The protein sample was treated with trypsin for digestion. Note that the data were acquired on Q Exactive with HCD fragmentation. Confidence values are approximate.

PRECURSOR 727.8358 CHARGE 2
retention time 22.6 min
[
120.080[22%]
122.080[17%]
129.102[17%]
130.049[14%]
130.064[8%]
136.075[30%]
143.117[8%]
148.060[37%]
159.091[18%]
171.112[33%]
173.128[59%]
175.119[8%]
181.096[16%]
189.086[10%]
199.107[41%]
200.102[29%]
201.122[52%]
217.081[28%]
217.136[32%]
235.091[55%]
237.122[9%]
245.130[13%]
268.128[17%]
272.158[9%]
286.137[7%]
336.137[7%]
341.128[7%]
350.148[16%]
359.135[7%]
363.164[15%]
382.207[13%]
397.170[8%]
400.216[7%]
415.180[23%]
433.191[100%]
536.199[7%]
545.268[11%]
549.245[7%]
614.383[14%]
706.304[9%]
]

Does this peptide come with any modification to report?
No, none.

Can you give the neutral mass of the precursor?
1453.657 Da; that is (m/z − 1.00728) times 2.

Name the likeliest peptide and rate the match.
SIAQYWLGCPTSE (0.99)

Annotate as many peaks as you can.
y1-H2O at 130.049, imm. Y at 136.075, internal LG-CO at 143.117, y1 at 148.060, imm. W at 159.091, internal LG at 171.112, a2 at 173.128, internal PT-H2O at 181.096, internal TS at 189.086, internal PT at 199.107, internal AQ at 200.102, b2 at 201.122, y2-H2O at 217.081, y2 at 235.091, internal PTS-H2O at 268.128, b3 at 272.158, internal PTS at 286.137, y3 at 336.137, internal YW at 350.148, internal GCPT at 359.135, internal AQY at 363.164, b4-H2O at 382.207, b4 at 400.216, y4-H2O at 415.180, y4 at 433.191, y5 at 536.199, b5-H2O at 545.268, internal AQYW at 549.245, y7 at 706.304

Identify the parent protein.
Vitronectin (Vtn, P29788), residues 465 to 477.

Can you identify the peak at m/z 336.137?
m/z 336.137 = y3; the last 3 residues (TSE), charge 1+.

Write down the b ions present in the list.
b2, b3 and b4.

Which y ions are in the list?
y1, y2, y3, y4, y5 and y7.